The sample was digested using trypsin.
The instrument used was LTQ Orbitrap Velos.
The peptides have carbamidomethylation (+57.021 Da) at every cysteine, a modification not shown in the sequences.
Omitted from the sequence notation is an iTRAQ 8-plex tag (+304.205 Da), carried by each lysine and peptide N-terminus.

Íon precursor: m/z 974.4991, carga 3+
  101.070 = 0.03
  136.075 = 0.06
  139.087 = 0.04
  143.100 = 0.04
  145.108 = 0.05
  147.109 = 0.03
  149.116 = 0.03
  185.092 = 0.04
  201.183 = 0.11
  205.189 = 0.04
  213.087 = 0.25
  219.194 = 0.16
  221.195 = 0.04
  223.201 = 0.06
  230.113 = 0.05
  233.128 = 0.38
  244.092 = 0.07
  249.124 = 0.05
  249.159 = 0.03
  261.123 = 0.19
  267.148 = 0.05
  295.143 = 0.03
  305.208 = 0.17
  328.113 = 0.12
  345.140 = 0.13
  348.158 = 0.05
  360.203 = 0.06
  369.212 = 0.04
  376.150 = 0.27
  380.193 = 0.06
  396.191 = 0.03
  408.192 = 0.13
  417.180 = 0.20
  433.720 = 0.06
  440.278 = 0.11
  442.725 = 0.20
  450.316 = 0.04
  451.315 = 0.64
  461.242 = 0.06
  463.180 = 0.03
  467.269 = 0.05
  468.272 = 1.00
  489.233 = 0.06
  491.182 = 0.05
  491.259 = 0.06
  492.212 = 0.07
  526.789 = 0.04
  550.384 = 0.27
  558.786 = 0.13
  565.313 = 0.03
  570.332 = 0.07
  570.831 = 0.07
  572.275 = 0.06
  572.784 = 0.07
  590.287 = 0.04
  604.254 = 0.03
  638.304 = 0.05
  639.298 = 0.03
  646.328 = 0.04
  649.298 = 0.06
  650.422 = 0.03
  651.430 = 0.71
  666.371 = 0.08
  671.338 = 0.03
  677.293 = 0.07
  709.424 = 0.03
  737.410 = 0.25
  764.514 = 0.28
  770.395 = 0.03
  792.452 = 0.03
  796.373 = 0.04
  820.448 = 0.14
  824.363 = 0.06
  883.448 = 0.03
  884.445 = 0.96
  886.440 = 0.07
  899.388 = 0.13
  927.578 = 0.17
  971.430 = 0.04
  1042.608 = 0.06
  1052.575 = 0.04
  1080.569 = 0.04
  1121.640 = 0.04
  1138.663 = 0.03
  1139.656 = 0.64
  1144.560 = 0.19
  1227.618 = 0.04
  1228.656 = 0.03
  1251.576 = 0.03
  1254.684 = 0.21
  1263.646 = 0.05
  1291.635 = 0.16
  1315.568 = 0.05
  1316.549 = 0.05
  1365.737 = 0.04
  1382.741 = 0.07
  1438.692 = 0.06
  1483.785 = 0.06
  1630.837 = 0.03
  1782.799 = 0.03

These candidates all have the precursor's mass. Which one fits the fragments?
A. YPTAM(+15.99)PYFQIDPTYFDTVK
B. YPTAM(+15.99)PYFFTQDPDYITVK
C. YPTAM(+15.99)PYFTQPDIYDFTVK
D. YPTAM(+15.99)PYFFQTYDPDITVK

Selected: B, YPTAM(+15.99)PYFFTQDPDYITVK.

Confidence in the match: secure
Fragment ions: {"101.070": "Imm-Q", "136.075": "Imm-Y", "185.092": "int DP-CO", "213.087": "int DP", "230.113": "int TQ", "233.128": "int PY-CO", "244.092": "int QD", "249.124": "int FT", "261.123": "int PY", "267.148": "int FF-CO", "295.143": "int FF", "328.113": "int DPD", "345.140": "int TQD", "376.150": "int PDY", "396.191": "int FFT", "408.192": "int PYF", "417.180": "int PTAM(+15.99)", "440.278": "a1", "451.315": "y1", "468.272": "b1", "489.233": "int PDYI", "550.384": "y2", "570.332": "y7^2+", "570.831": "y7^2+ isotope", "651.430": "y3", "666.371": "b3", "677.293": "int PTAM(+15.99)PY", "737.410": "b4", "764.514": "y4", "820.448": "b5-CH4SO", "884.445": "b5", "927.578": "y5", "1042.608": "y6", "1080.569": "b7-CH4SO", "1121.640": "y7-H2O", "1139.656": "y7", "1144.560": "b7", "1227.618": "y18^2+", "1254.684": "y8", "1291.635": "b8", "1382.741": "y9", "1438.692": "b9", "1483.785": "y10"}